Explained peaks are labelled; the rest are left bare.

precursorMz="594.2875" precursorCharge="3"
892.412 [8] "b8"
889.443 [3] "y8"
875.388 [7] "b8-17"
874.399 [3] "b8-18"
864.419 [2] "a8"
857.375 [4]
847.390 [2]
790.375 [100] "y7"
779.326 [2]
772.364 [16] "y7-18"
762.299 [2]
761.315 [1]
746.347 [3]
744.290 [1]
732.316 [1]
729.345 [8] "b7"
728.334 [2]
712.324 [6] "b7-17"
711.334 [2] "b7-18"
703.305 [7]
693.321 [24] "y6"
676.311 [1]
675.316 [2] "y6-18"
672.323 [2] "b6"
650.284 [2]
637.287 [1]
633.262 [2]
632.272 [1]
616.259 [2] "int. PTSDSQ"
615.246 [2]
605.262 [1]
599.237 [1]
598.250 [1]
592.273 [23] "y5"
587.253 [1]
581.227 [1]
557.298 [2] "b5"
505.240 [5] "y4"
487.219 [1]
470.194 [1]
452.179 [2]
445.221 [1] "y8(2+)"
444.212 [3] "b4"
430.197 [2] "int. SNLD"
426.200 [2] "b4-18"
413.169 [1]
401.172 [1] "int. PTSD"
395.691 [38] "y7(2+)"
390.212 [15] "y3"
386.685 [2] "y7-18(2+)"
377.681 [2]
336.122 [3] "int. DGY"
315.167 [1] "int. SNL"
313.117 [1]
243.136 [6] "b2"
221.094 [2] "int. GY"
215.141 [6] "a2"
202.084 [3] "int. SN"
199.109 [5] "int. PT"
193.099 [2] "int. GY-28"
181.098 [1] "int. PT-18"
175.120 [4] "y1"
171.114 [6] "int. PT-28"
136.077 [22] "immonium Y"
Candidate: LESNLDGYVPTSDSQR
Certainty: almost certain, 99%
Modifications: none | Calculated monoisotopic mass: 1779.8275 Da | Error: +7.4 ppm | Backbone bonds with an ion: 12 of 15 | Protein: Activity-regulated cytoskeleton-associated protein (ARC, Q7LC44) | Protein positions: 71-86 | Taxon: Homo sapiens | Observed mass: 1779.841 Da | Residues the ladder does not order: L1-E2, S3-N4, S14-Q15

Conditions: The sample comes from Homo sapiens. Protease used: trypsin. The spectra were recorded with HCD fragmentation.